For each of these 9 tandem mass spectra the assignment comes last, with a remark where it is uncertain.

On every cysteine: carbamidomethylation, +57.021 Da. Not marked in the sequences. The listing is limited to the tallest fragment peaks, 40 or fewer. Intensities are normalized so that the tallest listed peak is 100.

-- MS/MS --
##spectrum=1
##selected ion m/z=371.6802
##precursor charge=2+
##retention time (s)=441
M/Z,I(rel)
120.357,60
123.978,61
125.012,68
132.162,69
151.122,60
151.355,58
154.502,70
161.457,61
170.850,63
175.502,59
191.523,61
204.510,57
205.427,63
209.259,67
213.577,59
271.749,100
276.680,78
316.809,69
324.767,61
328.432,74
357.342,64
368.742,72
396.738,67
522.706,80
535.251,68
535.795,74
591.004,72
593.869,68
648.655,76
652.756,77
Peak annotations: nothing assigned
Peptide candidates: none found

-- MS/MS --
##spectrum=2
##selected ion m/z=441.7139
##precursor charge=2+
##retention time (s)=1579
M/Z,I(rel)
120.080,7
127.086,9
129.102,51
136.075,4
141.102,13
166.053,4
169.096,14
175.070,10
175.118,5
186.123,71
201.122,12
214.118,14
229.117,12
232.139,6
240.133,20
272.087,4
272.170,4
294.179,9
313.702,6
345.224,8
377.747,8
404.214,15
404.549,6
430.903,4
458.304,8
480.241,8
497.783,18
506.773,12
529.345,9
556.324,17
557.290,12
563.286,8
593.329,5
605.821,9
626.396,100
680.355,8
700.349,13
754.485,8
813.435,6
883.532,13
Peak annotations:
129.102 → y1-H2O
175.070 → a2
294.179 → y2
480.241 → y4
680.355 → y6
120.080 → F immonium
593.329 → y5
272.087 → b3-H2O
Peptide candidates: {"DSSIADFK": 0.85, "another sequence or form": 0.15}
Chemical formula: C38H59N9O15
Intensity explained: 18%
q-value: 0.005
Source protein: RNA helicase (ddx-46, Q965K2)

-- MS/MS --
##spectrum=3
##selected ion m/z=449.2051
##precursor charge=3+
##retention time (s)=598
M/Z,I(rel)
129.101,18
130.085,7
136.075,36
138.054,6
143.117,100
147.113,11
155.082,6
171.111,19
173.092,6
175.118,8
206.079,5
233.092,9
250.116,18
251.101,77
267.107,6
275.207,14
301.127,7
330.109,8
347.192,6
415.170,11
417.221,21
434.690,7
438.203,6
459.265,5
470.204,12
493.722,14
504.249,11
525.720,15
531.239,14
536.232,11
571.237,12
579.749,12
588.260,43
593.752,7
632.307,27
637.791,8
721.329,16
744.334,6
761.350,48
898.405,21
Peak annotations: nothing assigned
Peptide candidates: unidentified

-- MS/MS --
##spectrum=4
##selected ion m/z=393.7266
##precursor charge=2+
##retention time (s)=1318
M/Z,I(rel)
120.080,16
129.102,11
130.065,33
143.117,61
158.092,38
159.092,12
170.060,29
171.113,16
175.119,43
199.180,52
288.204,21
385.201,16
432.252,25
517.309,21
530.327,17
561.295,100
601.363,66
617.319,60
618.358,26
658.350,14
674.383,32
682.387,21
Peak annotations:
561.295 → y5
175.119 → y1
158.092 → y1-NH3
432.252 → y4
288.204 → y2
658.350 → y6
Peptide candidates: {"KPEGSIR": 0.95}
Chemical formula: C33H59N11O11
Intensity explained: 33%
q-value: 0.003
Source protein: ULP_PROTEASE domain-containing protein (C35D10.7, Q8IG41)

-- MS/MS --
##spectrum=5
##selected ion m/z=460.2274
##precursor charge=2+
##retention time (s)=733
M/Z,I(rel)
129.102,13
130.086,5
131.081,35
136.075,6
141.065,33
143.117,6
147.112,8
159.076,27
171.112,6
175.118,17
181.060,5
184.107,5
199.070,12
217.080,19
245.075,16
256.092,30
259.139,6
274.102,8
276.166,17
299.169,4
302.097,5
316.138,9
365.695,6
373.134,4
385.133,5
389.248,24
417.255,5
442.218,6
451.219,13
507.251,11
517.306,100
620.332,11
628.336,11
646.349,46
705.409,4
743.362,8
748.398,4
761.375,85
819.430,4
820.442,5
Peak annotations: nothing assigned
Peptide candidates: none found

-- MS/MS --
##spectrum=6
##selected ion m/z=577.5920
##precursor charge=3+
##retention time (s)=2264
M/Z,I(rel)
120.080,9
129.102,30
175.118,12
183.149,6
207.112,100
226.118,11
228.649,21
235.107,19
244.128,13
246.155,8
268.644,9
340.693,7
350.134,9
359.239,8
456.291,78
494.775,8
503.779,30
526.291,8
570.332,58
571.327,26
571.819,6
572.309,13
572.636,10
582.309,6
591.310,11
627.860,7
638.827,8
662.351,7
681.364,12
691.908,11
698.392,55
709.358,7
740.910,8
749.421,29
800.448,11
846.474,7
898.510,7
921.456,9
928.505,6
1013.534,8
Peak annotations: nothing assigned
Peptide candidates: unidentified

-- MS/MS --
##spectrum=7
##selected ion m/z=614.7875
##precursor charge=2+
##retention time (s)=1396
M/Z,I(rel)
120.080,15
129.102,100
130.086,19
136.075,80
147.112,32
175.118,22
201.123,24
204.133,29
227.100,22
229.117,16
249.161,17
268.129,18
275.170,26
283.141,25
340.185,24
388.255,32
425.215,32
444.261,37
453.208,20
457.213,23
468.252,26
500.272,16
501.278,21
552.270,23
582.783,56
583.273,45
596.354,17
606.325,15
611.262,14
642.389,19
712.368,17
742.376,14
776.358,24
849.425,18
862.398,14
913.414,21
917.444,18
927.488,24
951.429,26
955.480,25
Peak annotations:
129.102 → y1-H2O
136.075 → Y immonium
582.783 → precursor-CH4SO++
147.112 → y1
425.215 → a4
204.133 → y2
776.358 → y6
552.270 → b5
457.213 → y7++
913.414 → y7
453.208 → b4
130.086 → y1-NH3
849.425 → y7-CH4SO
Peptide candidates: {"DSIHVM[Oxidation]YYGK": 0.80, "another sequence or form": 0.20}

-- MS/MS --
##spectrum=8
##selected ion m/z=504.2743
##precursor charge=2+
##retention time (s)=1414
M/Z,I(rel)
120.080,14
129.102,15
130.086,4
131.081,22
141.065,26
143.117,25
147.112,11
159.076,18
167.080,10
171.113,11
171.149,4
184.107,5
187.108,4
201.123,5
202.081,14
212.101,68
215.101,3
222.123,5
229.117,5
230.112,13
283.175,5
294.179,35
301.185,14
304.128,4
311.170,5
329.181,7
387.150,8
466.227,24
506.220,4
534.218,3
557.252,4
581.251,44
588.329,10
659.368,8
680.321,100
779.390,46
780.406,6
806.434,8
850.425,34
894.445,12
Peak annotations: nothing assigned
Peptide candidates: unknown

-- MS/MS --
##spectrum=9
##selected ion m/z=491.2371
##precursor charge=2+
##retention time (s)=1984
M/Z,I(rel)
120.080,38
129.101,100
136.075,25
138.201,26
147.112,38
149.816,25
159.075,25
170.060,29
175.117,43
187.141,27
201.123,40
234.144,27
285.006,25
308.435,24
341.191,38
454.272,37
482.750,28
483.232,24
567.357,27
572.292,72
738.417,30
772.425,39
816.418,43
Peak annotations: nothing assigned
Peptide candidates: unknown

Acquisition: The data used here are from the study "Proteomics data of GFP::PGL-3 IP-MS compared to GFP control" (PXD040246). Taxon: Caenorhabditis elegans. Sample conditions: material: embryos; treatment: heat stress (26 °C); extract: GFP-Trap immunoprecipitation. Peptides were produced with trypsin as the protease. Instrument: Orbitrap Exploris 480, HCD.